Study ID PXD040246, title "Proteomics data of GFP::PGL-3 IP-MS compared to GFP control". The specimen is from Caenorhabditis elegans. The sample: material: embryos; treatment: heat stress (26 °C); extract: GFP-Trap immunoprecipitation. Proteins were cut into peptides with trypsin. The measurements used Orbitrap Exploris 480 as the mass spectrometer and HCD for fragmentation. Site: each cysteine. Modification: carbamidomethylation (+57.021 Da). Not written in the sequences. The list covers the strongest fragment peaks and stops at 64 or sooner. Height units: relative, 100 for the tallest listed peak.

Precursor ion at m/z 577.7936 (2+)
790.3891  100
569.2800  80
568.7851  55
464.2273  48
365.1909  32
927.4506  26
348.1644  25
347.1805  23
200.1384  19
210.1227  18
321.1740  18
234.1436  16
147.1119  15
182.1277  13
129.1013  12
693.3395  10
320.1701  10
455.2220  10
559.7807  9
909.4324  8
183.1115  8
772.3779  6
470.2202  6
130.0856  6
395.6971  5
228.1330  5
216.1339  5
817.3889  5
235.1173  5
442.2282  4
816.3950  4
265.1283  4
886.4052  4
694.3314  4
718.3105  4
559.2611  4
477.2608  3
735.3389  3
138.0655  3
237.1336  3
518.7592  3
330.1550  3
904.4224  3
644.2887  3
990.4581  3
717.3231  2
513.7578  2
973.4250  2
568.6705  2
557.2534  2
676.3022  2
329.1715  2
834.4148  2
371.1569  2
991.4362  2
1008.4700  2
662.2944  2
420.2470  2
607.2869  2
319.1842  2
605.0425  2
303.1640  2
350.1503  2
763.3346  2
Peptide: QVHPDTGVSSK
Confidence: very strong, 99%
Modifications: none | Calculated mass: 1153.5728 Da | Explained intensity: 88% | Bond coverage: 9 of 10 | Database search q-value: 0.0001 | Residues whose order the peaks leave open: D5-T6
Annotated peaks: 147.1119 (y1); 234.1436 (y2); 321.1740 (y3); 420.2470 (y4); 477.2608 (y5); 693.3395 (y7); 790.3891 (y8); 395.6971 (y8^2); 927.4506 (y9); 464.2273 (y9^2); 513.7578 (y10^2); 228.1330 (b2); 365.1909 (b3); 735.3389 (b7); 834.4148 (b8); 1008.4700 (b10); 129.1013 (y1-18); 130.0856 (y1-17); 216.1339 (y2-18); 303.1640 (y3-18); 676.3022 (y7-17); 772.3779 (y8-18); 909.4324 (y9-18); 455.2220 (y9-18^2); 210.1227 (b2-18); 347.1805 (b3-18); 348.1644 (b3-17); 559.2611 (b5-18); 717.3231 (b7-18); 718.3105 (b7-17); 816.3950 (b8-18); 817.3889 (b8-17); 904.4224 (b9-17); 990.4581 (b10-18); 991.4362 (b10-17); 200.1384 (a2); 568.7851 (precursor-18^2); 569.2800 (precursor-17^2); 235.1173 (int. HP); 237.1336 (int. VH); 371.1569 (int. PDTG); 470.2202 (int. PDTGV); 557.2534 (int. PDTGVS)